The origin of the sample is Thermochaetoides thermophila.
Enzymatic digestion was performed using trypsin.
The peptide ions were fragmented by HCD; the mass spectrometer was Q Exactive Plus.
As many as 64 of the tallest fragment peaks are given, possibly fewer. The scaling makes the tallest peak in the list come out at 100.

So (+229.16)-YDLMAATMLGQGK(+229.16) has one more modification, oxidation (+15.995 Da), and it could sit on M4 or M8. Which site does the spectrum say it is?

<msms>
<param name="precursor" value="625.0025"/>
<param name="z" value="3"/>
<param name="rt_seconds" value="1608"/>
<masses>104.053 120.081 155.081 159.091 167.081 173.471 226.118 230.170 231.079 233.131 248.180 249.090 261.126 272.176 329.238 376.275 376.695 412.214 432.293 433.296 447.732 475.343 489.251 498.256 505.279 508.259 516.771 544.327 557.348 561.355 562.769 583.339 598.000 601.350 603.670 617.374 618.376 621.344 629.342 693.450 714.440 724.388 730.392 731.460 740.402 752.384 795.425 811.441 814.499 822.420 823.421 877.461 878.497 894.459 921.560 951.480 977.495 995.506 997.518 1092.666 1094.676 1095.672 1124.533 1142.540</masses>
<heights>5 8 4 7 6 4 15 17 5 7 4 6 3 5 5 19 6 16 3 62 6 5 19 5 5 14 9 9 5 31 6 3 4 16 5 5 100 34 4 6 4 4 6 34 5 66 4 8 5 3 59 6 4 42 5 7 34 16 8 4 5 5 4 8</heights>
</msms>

The site turns out to be M8: (+229.16)-YDLMAATM(+15.99)LGQGK(+229.16). It is M8, and not M4, that fits b4 at 752.384, b5 at 823.421 and b6 at 894.459.

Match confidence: 0.99
Identified fragments: imm(M) (104.053), tag ion (230.170), int. TM(+15.99)-H2O (231.079), int. M(+15.99)L-CO (233.131), int. TM(+15.99) (249.090), int. M(+15.99)L (261.126), y1 (376.275), y2 (433.296), b2 (508.259), y3-NH3 (544.327), y3 (561.355), y4-NH3 (601.350), prec-CH4SO³⁺ (603.670), y4 (618.376), b3 (621.344), y5-NH3 (714.440), a4 (724.388), y5 (731.460), b4 (752.384), a5 (795.425), y6-CH4SO (814.499), b5 (823.421), y6 (878.497), b6 (894.459), b7-H2O (977.495), b7 (995.506), b8-H2O (1124.533), b8 (1142.540)